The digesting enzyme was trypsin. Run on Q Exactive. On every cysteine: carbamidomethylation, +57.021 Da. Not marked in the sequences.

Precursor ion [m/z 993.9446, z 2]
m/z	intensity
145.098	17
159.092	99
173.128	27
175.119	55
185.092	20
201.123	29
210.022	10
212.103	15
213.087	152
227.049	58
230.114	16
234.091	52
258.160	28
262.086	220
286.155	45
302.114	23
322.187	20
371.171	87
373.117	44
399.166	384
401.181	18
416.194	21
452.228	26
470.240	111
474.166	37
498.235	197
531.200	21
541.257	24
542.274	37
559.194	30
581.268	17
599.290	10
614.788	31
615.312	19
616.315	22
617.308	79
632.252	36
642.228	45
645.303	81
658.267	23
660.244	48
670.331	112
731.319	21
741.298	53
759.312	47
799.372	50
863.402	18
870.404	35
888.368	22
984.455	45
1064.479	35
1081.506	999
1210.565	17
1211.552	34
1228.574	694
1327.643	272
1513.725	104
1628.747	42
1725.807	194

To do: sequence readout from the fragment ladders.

The neutral mass calculated from the precursor m/z 993.9446 and charge 2+ is 1985.875 Da.

The y ladder begins at 19.018 (water plus a proton) and is read from the C-terminus:
y1 175.119: +156.101 = R
y2 322.187: +147.068 = F
y4 542.274: +220.087 = a gap consistent with G + Y
y(n) 670.331: +128.057 = a gap consistent with Q, or A + G
y(n) 799.372: +129.041 = E
y(n) 870.404: +71.032 = A
y(n) 984.455: +114.051 = N
y(n) 1081.506: +97.051 = P
y(n) 1228.574: +147.068 = F
y(n) 1327.643: +99.069 = V
y(n) 1513.725: +186.082 = W
y(n) 1628.747: +115.022 = D
y(n) 1725.807: +97.060 = P
From the end of the y ladder to the whole peptide (MH+): 261.07 = a gap consistent with C(+57.02) + T, or M(+15.99) + N

b ladder (N-terminus first), start = proton (1.007):
b2 262.086: +261.079 = a gap consistent with C(+57.02) + T, or M(+15.99) + N
b4 474.166: +212.080 = a gap consistent with D + P
b5 660.244: +186.078 = W
b6 759.312: +99.068 = V

Together the steps give [261.079 Da]PDWVFPNAE[128.057 Da][220.087 Da]FR, with each open stretch written as its mass.

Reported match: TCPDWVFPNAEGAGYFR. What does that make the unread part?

The gap of 261.079 is TC[Carbamidomethyl], calculated 261.078.
The gap of 128.057 is GA, calculated 128.059.
The gap of 220.087 is GY, calculated 220.085.
Its calculated mass is 1985.873 Da, and the precursor gives 1985.875.

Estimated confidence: confident, 99%
Marked peaks: {"y1": 175.119, "y2": 322.187, "y4": 542.274, "y6": 670.331, "y7": 799.372, "y8": 870.404, "y9": 984.455, "y10": 1081.506, "y10++": 541.257, "y11": 1228.574, "y11++": 614.788, "y12": 1327.643, "y13": 1513.725, "y14": 1628.747, "y15": 1725.807, "y15++": 863.402, "b2": 262.086, "b4": 474.166, "b5": 660.244, "b6": 759.312, "y10-NH3": 1064.479, "y11-H2O": 1210.565, "y11-NH3": 1211.552, "b5-H2O": 642.228, "b6-H2O": 741.298, "b7-H2O": 888.368, "a2": 234.091, "a5": 632.252, "a6": 731.319, "int. PD-CO": 185.092, "int. PN": 212.103, "int. PD": 213.087, "int. WV-CO": 258.160, "int. WV": 286.155, "int. DW": 302.114, "int. CPD": 373.117, "int. PDW": 399.166, "int. DWV": 401.181, "int. PDWV": 498.235, "int. CPDW": 559.194, "int. PDWVF": 645.303, "W immonium": 159.092}